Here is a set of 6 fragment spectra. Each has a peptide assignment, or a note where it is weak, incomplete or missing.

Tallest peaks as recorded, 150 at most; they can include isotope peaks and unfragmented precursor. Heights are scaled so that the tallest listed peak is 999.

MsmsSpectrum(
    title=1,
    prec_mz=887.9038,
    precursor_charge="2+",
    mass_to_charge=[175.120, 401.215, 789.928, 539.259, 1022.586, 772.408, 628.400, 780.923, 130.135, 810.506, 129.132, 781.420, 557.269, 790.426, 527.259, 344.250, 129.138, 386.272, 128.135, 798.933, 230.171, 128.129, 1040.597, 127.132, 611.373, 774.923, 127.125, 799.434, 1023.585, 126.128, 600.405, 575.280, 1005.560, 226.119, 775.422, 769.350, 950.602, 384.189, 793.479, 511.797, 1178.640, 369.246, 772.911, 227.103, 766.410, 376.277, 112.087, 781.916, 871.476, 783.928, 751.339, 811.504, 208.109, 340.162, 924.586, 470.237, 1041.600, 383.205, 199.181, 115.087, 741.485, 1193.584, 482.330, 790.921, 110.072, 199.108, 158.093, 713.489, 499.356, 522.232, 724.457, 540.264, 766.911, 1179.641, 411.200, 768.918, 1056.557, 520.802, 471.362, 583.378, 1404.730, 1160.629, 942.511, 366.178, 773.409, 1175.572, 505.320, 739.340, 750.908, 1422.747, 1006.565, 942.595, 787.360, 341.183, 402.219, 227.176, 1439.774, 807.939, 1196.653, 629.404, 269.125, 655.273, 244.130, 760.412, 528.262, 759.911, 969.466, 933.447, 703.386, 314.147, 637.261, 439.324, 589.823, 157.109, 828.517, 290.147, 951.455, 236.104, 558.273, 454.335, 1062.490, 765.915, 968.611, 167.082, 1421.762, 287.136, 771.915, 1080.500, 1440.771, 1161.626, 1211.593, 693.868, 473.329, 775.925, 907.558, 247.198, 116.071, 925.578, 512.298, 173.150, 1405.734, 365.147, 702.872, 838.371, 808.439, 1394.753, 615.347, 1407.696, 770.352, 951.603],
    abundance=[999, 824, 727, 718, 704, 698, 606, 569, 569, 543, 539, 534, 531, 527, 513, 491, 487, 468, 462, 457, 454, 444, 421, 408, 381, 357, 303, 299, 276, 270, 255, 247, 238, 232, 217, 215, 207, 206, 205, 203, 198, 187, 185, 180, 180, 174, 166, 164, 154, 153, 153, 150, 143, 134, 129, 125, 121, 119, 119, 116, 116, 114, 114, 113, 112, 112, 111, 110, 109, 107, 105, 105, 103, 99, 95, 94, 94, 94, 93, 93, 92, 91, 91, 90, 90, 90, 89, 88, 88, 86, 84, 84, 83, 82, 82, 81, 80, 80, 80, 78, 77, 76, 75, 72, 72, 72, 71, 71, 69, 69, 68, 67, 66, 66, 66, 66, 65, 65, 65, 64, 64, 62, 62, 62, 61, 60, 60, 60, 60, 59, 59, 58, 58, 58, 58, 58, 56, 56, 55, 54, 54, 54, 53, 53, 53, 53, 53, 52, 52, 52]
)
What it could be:
1) (tmt)-RLEIS(ph)PDSS(ph)PER - 98%
Explained peaks: 112.087 -> imm(R-17), 126.128 -> reporter ion, 127.125 -> reporter ion, 127.132 -> reporter ion, 128.129 -> reporter ion, 128.135 -> reporter ion, 129.132 -> reporter ion, 129.138 -> reporter ion, 130.135 -> reporter ion, 157.109 -> y1-18, 158.093 -> y1-17, 175.120 -> y1, 230.171 -> tag ion, 287.136 -> y2-17, 383.205 -> y3-18, 384.189 -> y3-17, 386.272 -> b1, 401.215 -> y3, 402.219 -> y3+i, 470.237 -> y4-98, 471.362 -> a2, 482.330 -> b2-17, 499.356 -> b2, 511.797 -> b7-98(2+), 512.298 -> b7-98(2+)+i, 557.269 -> y5-98, 558.273 -> y5-98+i, 600.405 -> a3, 611.373 -> b3-17, 628.400 -> b3, 629.404 -> b3+i, 713.489 -> a4, 724.457 -> b4-17, 741.485 -> b4, 769.350 -> y7-98, 770.352 -> y7-98+i, 810.506 -> b5-98, 811.504 -> b5-98+i, 907.558 -> b6-98, 1022.586 -> b7-98, 1023.585 -> b7-98+i

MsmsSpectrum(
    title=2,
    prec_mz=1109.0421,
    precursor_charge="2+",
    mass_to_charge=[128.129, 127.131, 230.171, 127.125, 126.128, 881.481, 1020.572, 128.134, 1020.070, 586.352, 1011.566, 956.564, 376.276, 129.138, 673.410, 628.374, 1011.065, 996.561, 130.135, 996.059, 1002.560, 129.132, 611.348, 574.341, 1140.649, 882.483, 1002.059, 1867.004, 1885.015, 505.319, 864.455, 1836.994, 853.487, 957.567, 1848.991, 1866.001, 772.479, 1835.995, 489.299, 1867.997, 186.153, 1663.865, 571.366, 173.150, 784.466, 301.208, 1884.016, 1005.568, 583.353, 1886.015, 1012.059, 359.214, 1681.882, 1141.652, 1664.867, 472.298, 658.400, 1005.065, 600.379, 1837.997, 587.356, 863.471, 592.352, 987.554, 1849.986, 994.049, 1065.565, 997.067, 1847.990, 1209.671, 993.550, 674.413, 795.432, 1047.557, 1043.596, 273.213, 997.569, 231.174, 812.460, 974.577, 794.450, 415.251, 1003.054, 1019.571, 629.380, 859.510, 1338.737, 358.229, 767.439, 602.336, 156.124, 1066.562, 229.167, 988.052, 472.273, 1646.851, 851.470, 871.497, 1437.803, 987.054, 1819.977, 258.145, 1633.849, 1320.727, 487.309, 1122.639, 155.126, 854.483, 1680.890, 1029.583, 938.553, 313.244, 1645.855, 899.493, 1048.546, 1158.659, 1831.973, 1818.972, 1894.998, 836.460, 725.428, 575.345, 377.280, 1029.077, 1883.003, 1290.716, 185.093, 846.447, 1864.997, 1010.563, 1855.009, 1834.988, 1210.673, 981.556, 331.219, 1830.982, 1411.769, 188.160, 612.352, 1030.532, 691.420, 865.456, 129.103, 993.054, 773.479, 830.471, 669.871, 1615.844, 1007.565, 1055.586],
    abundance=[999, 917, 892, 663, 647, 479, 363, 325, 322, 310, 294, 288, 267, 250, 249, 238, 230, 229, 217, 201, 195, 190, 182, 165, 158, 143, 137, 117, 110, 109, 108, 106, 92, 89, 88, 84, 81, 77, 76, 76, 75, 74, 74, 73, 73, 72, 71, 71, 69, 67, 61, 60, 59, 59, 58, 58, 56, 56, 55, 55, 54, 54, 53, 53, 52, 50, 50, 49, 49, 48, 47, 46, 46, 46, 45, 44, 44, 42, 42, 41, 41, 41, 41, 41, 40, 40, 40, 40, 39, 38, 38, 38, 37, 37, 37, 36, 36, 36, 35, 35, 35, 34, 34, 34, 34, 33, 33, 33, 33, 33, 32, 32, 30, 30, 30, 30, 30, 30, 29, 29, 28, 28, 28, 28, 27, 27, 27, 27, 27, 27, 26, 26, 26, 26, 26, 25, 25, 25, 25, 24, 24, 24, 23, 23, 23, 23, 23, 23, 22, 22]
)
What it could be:
1) (tmt)-AGGGRPSS(ph)PSPSVVS(ph)EK(tmt) - 95%
Explained peaks: 126.128 -> reporter ion, 127.125 -> reporter ion, 127.131 -> reporter ion, 128.129 -> reporter ion, 128.134 -> reporter ion, 129.132 -> reporter ion, 129.138 -> reporter ion, 130.135 -> reporter ion, 230.171 -> tag ion, 231.174 -> tag ion+i, 273.213 -> a1, 301.208 -> b1, 358.229 -> b2, 376.276 -> y1, 377.280 -> y1+i, 415.251 -> b3, 472.273 -> b4, 487.309 -> y2-18, 505.319 -> y2, 574.341 -> y3-98, 575.345 -> y3-98+i, 600.379 -> a5, 611.348 -> b5-17, 612.352 -> b5-17+i, 628.374 -> b5, 629.380 -> b5+i, 673.410 -> y4-98, 674.413 -> y4-98+i, 725.428 -> b6, 772.479 -> y5-98, 773.479 -> y5-98+i, 784.466 -> a7, 794.450 -> b7-18, 795.432 -> b7-17, 812.460 -> b7, 859.510 -> y6-98, 881.481 -> b8-98, 882.483 -> b8-98+i, 956.564 -> y7-98, 957.567 -> y7-98+i, 1043.596 -> y8-98, 1065.565 -> b10-98, 1066.562 -> b10-98+i, 1140.649 -> y9-98, 1141.652 -> y9-98+i

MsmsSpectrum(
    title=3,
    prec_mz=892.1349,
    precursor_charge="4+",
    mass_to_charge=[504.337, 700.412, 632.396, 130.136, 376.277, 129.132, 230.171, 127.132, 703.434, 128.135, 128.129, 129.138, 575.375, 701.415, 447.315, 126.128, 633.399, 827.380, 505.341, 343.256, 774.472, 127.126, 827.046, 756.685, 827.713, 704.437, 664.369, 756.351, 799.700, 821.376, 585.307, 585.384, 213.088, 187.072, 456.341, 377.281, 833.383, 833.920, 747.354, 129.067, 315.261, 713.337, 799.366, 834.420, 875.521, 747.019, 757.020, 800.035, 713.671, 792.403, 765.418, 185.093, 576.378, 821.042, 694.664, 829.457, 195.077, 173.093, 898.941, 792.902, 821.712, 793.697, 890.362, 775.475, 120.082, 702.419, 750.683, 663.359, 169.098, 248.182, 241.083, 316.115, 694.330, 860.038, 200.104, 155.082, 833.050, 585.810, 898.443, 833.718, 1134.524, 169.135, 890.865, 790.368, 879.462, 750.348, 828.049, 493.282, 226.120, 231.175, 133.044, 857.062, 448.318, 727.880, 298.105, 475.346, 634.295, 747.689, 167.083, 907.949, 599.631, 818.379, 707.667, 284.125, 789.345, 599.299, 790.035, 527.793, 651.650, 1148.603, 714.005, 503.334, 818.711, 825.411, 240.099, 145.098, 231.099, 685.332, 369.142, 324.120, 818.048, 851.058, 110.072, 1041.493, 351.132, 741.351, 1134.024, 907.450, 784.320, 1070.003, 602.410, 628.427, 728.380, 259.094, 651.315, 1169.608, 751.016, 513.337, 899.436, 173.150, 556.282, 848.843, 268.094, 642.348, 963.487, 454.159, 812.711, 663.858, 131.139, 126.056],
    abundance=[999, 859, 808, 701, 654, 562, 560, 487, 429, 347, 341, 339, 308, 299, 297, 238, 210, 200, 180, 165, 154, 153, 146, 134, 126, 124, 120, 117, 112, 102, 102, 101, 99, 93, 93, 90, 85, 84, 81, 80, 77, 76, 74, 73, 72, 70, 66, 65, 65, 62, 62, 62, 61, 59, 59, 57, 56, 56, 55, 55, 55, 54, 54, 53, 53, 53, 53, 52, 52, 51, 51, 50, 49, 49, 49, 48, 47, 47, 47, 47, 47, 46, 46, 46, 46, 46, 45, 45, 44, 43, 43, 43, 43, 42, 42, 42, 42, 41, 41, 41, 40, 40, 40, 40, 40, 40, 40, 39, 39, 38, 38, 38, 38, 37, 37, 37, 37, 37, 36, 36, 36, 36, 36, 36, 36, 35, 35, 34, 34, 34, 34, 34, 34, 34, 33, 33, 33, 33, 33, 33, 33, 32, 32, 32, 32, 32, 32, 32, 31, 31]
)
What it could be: no peptide assigned

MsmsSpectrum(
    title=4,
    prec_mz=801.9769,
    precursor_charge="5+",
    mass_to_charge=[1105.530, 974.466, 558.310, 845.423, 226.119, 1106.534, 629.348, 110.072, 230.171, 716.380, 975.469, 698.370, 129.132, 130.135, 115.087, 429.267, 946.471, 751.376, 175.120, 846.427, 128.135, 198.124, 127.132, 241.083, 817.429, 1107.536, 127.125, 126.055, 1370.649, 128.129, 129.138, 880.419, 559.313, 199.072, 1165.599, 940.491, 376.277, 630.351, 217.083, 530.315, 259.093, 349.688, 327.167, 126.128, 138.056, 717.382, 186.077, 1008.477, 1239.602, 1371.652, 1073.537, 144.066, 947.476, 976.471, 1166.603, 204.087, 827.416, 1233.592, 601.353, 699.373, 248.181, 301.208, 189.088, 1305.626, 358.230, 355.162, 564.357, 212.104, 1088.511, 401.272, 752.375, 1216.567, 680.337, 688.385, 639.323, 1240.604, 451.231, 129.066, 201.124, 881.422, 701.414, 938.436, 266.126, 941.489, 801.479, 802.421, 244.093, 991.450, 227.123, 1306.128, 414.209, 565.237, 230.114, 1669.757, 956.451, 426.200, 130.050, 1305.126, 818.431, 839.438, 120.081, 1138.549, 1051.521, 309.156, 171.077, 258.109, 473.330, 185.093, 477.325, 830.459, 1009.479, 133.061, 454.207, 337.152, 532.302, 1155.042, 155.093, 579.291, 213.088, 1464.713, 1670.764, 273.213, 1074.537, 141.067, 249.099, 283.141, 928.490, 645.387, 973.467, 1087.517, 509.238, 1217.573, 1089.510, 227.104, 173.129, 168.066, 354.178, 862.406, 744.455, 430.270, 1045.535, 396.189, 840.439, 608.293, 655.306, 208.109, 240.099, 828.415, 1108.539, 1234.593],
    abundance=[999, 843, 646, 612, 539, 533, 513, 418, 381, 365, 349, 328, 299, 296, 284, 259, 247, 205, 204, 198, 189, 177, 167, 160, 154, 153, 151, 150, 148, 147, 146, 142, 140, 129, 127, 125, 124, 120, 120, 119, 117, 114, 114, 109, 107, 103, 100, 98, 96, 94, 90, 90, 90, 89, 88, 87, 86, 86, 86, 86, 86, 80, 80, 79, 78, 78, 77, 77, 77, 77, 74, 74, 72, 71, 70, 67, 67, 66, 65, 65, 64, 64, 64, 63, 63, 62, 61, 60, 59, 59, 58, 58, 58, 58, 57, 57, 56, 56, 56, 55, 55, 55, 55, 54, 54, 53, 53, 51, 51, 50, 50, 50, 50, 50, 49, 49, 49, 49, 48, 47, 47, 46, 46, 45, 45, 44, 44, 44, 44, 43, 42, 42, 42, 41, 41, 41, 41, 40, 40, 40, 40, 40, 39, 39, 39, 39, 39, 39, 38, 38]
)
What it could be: unidentified

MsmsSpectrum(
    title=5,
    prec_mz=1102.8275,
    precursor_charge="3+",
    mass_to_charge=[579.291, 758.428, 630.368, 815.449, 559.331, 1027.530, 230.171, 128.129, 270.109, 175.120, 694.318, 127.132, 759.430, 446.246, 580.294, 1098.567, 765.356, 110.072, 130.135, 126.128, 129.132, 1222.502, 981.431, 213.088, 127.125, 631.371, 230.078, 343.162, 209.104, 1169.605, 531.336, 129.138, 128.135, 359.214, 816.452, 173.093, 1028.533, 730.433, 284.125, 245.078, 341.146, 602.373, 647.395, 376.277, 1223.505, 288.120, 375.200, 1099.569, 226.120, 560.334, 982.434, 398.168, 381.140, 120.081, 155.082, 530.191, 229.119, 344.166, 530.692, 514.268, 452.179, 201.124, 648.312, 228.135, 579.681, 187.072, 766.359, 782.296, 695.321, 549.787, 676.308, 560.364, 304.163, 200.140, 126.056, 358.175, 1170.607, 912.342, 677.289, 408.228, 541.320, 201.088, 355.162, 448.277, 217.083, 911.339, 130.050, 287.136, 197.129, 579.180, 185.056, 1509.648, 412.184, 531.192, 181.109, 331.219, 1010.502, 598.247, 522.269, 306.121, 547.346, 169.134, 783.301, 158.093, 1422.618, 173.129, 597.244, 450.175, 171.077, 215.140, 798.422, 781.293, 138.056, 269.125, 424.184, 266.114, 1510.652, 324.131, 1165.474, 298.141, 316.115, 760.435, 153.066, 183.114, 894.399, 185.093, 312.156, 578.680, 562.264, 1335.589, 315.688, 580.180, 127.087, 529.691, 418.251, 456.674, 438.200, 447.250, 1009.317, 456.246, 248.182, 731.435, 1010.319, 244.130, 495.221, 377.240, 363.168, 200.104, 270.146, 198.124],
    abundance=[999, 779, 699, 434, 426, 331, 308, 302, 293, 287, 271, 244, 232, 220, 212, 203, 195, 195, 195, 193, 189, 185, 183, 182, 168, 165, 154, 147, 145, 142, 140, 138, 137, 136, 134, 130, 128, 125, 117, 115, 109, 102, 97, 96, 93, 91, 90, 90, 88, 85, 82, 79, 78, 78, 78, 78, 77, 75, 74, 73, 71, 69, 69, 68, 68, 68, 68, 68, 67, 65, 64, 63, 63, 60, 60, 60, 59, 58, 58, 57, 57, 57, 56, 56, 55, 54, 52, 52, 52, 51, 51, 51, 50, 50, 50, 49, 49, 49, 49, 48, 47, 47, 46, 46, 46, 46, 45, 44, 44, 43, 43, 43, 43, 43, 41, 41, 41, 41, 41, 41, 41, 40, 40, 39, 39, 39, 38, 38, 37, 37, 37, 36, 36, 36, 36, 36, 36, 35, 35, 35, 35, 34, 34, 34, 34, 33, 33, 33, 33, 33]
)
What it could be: no peptide assigned

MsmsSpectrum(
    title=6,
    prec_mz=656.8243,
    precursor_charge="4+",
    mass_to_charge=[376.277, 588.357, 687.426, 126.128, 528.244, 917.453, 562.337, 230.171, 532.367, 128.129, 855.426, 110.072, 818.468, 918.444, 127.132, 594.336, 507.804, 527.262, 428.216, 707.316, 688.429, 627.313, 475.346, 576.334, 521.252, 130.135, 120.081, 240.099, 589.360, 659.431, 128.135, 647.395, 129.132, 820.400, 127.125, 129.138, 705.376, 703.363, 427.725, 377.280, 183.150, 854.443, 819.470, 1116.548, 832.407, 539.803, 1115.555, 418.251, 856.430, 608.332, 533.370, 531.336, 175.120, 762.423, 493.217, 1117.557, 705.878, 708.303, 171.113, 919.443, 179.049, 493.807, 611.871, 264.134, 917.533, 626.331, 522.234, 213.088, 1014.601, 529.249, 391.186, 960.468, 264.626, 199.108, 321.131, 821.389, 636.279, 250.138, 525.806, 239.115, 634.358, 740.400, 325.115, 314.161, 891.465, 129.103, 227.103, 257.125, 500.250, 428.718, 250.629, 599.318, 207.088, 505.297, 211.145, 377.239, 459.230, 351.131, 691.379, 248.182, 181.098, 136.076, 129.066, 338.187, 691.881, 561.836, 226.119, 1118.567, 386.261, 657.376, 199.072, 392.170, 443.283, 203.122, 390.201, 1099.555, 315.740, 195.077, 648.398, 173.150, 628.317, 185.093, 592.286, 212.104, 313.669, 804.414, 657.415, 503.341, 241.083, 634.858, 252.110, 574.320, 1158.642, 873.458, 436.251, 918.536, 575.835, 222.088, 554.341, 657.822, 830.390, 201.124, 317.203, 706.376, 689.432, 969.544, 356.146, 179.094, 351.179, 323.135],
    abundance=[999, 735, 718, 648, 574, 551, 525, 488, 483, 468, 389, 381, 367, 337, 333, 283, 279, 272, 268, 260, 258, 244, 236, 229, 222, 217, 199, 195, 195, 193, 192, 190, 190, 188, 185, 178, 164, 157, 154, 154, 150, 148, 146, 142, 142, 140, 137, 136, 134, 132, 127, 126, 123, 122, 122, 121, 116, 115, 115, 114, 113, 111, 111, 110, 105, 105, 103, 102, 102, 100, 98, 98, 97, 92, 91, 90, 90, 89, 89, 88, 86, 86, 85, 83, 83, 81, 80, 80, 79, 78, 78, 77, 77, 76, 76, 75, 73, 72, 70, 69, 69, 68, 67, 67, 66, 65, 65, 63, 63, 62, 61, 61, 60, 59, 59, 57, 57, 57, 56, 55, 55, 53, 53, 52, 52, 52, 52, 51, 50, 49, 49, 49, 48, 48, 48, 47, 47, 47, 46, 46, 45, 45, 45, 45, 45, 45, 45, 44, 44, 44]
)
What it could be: no reliable match

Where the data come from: Sampled organism(s): Mus musculus.